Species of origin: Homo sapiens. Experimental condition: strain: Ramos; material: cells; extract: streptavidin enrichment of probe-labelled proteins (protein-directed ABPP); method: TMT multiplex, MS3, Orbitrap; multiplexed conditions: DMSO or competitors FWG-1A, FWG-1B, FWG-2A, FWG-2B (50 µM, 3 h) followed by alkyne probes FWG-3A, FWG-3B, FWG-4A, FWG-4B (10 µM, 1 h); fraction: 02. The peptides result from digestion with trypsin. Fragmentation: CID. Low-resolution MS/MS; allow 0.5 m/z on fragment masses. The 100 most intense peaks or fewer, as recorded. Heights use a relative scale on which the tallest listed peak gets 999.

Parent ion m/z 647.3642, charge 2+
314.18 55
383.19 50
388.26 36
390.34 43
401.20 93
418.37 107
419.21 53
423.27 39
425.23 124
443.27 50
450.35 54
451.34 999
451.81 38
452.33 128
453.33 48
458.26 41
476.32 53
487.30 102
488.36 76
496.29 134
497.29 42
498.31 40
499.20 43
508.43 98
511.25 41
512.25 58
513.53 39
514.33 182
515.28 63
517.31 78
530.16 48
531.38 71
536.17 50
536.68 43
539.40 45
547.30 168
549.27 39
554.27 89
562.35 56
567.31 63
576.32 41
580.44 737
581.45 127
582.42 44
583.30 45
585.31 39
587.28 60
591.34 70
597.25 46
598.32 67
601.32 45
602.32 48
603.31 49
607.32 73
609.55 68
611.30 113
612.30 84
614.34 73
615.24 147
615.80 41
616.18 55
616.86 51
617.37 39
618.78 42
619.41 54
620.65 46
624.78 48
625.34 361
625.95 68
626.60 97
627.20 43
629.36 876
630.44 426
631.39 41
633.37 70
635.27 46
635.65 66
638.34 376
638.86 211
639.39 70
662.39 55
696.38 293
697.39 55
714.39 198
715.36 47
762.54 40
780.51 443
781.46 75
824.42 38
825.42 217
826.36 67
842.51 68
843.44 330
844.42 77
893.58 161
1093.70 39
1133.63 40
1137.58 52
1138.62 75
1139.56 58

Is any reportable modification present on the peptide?
Yes, the peptide carries a TMTpro tag on K9.

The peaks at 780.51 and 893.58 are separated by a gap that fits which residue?
The two peaks differ by 113.07; this matches leucine or isoleucine (L/I), residue mass 113.08.

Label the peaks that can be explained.
451.34 y1 +K(+304.21), 580.44 y2 +E, 780.51 y4 +EA, 893.58 y5 +L, 1093.70 y7 +AE, 547.30 y7 2+, 401.20 b4, 514.33 b5 +L, 714.39 b7 +EA, 843.44 b8 +E, 562.35 y2-H2O, 762.54 y4-H2O, 383.19 b4-H2O, 496.29 b5-H2O, 625.34 b6-H2O, 696.38 b7-H2O, 825.42 b8-H2O, 638.34 precursor-H2O 2+, 497.29 b5-H2O isotope, 515.28 b5 isotope, 581.45 y2 isotope, 697.39 b7-H2O isotope, 715.36 b7 isotope, 781.46 y4 isotope, 826.36 b8-H2O isotope, 844.42 b8 isotope

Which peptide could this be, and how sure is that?
#1 TVAELEAEK(+304.21) | 99%

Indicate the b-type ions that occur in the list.
b4, b5, b7 and b8.

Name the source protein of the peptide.
NAD(P) transhydrogenase, mitochondrial (NNT, Q13423), residues 454 to 462.